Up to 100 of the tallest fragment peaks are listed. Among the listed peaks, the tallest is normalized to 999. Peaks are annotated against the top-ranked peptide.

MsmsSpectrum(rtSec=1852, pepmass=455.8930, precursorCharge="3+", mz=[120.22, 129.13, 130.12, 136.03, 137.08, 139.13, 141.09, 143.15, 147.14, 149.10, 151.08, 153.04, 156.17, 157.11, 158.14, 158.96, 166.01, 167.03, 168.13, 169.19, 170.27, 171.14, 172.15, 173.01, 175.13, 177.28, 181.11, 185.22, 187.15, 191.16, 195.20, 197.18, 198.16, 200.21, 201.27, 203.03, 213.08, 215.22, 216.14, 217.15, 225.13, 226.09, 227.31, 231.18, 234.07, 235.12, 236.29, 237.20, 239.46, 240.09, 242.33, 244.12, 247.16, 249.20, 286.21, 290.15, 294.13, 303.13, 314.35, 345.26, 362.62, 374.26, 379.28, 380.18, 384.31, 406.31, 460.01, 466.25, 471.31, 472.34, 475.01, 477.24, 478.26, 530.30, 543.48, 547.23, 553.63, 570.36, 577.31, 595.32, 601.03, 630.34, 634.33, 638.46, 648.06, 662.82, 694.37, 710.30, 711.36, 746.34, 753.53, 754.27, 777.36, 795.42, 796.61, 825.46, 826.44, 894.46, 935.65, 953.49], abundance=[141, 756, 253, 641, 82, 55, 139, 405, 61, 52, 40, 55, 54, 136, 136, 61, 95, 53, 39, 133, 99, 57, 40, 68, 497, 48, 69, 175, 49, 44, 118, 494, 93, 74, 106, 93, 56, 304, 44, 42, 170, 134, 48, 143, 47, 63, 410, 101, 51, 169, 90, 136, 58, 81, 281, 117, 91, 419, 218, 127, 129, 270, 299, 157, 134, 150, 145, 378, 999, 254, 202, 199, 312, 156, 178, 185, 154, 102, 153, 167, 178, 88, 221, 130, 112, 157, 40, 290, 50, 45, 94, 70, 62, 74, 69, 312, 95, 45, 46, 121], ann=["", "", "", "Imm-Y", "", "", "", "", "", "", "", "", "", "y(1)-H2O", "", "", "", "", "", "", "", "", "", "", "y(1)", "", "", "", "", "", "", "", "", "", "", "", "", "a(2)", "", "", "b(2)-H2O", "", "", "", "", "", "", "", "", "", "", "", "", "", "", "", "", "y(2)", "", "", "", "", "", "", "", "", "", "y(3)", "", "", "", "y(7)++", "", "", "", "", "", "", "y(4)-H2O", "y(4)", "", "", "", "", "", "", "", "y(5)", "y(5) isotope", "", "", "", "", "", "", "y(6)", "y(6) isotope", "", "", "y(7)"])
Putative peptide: ELGLKDDEYQR
Est. probability: 99%
Competing matches: nothing close
Elemental formula: C58H92N16O22
Error: -0.0 ppm
From protein: Phosphoribosylformylglycinamidine synthase subunit PurL (purL, I7GEW9)
Position in protein: 27-37
Species: Mycolicibacterium smegmatis
Precursor neutral mass: 1364.657 Da
Order not shown by the fragments: E1-L4

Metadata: The material is from Mycolicibacterium smegmatis. Sample details: material: whole cells; medium: Middlebrook 7H9; time: mid-exponential phase (OD600 0.8); genotype: wild type. Protease: trypsin. The mass spectrometer used for acquisition was Orbitrap Fusion. Fragment tolerance: 0.5 m/z.